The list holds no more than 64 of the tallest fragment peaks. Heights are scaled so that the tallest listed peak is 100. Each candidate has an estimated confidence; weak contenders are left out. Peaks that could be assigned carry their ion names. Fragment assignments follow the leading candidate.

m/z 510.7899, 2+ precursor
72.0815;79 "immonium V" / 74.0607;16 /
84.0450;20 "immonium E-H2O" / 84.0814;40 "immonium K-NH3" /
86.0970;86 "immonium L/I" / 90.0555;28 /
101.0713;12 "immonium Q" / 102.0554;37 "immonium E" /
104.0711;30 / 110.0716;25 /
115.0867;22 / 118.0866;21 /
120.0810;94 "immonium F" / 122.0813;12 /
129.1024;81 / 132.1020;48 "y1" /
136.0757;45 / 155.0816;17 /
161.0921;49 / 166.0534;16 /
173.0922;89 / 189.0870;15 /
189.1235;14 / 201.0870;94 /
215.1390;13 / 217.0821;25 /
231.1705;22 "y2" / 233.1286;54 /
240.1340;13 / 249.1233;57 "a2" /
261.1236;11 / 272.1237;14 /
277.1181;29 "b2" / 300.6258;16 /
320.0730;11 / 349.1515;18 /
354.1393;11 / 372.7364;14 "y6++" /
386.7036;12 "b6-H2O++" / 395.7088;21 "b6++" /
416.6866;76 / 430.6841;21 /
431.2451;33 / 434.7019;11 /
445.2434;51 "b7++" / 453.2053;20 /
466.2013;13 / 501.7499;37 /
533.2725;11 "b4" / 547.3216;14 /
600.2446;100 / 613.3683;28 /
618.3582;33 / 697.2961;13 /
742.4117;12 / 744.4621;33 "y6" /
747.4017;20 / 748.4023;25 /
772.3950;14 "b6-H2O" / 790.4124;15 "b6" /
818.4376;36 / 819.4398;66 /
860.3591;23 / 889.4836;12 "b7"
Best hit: FEKQKEVI
Certainty: very strong, 99%
Alternatives: none found
Mods: none
Chemical formula: C47H77N11O14
Calculated mass: 1019.5651 Da
Mass error: +0.1 ppm
Cleavages seen: 4 of 7
Measured neutral mass: 1019.565 Da
Order not fixed by the main ion series: F1-E2, K3-Q4, K5-E6
Looks chimeric with: AEAEASRLTA, 2+, precursor 509.76. Ions: y1 90.0555, b2 201.0870, b3 272.1237, y5 547.3216, y6 618.3582, y7 747.4017, y8 818.4376

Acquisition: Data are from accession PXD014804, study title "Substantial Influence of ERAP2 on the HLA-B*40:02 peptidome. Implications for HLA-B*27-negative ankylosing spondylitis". The sample was sourced from Homo sapiens. Sample details: strain: HMy2.C1R transfected with HLA-B*40:02; material: B lymphoblastoid cells; extract: HLA class I-bound peptides (W6/32 immunoaffinity, acid elution). No protease was used to prepare these peptides. Instrument: Q Exactive, HCD.